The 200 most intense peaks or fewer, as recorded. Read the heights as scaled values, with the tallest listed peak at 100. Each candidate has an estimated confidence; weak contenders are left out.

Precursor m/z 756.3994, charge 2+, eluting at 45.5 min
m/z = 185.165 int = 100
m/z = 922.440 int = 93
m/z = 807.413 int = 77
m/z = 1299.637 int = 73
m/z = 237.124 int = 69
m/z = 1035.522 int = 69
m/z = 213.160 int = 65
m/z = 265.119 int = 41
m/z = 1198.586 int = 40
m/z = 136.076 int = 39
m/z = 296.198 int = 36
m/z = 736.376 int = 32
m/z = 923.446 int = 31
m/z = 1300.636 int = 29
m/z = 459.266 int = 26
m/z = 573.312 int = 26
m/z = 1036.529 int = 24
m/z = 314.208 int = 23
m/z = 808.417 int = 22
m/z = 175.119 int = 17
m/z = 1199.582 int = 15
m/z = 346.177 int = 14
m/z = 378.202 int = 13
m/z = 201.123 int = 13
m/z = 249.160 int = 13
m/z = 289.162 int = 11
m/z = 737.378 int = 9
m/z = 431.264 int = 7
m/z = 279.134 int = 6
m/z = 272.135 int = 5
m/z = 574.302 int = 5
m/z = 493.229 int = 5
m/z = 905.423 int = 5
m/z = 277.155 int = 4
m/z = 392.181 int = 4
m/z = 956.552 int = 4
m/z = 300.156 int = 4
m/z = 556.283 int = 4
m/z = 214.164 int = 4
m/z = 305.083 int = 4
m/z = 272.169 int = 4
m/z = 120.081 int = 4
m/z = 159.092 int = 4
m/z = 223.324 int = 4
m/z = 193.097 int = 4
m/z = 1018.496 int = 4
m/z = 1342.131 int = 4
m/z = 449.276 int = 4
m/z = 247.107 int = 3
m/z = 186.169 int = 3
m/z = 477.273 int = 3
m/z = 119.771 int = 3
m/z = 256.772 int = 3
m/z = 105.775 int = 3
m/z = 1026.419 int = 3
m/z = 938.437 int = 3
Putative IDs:
#1 IVTYLDAYNGINR - 99%
Formula: C68H106N18O21
Calculated monoisotopic mass: 1510.7780 Da
Intensity explained: 93%
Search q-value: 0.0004
Species: Sordaria macrospora
Neutral mass: 1510.784 Da
Residues the ladder does not order: I1-V2, G10-I11
Peak labels:
175.119  y1 +R
289.162  y2 +N
459.266  y4 +GI
573.312  y5 +N
736.376  y6 +Y
807.413  y7 +A
922.440  y8 +D
1035.522  y9 +L
1198.586  y10 +Y
1299.637  y11 +T
213.160  b2 +IV
314.208  b3 +T
477.273  b4 +Y
272.135  y2-NH3
556.283  y5-NH3
1018.496  y9-NH3
296.198  b3-H2O
185.165  a2
449.276  a4
201.123  VT internal
237.124  TY-CO internal
247.107  TY-H2O internal
249.160  YL-CO internal
265.119  TY internal
277.155  YL internal
300.156  LDA internal
378.202  TYL internal
392.181  YLD internal
493.229  TYLD internal
136.076  immonium Y
186.169  a2 13C
214.164  b2 13C
737.378  y6 13C
808.417  y7 13C
923.446  y8 13C
1036.529  y9 13C
1199.582  y10 13C
1300.636  y11 13C

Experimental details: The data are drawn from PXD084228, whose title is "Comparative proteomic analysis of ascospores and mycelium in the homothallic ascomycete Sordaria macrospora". Species of origin: Sordaria macrospora. Sample details: genotype: wild type; medium: SWG medium. The sample was digested using trypsin. The fragmentation method was HCD, and the measurements were made on Q Exactive HF.